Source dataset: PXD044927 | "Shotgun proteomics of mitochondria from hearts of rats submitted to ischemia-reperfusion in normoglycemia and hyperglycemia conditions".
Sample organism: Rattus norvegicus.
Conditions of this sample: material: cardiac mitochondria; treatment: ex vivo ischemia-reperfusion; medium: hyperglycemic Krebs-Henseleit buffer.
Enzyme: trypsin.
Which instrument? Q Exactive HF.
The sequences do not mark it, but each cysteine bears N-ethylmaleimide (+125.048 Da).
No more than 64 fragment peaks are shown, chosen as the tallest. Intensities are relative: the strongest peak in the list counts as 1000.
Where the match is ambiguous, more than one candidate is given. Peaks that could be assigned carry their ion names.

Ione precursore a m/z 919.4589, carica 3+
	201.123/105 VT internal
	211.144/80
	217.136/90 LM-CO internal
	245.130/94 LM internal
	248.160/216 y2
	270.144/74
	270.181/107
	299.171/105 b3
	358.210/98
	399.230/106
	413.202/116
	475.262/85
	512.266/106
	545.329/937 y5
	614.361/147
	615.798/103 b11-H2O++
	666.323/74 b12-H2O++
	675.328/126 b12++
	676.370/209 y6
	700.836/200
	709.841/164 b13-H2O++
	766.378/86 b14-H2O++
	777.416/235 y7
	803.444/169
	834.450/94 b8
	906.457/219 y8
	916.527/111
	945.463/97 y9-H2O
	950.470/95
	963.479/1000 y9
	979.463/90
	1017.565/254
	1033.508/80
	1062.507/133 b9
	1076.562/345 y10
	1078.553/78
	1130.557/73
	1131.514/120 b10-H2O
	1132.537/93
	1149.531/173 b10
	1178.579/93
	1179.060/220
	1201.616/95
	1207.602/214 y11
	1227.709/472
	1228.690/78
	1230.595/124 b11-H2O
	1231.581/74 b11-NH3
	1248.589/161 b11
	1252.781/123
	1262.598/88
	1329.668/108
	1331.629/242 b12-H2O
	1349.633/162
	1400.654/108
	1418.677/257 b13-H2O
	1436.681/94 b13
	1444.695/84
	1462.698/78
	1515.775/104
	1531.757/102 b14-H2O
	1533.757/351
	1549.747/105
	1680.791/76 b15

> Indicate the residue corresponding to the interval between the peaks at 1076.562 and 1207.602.
Spacing 131.040 -> methionine (M), residue mass 131.040.

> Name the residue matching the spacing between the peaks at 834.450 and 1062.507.
Measured gap 228.057 versus residue mass 228.057: a match to cysteine (C) with N-ethylmaleimide.

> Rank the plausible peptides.
GLQVVEHACSVTSLMLGETMPSITK
Match confidence: 99%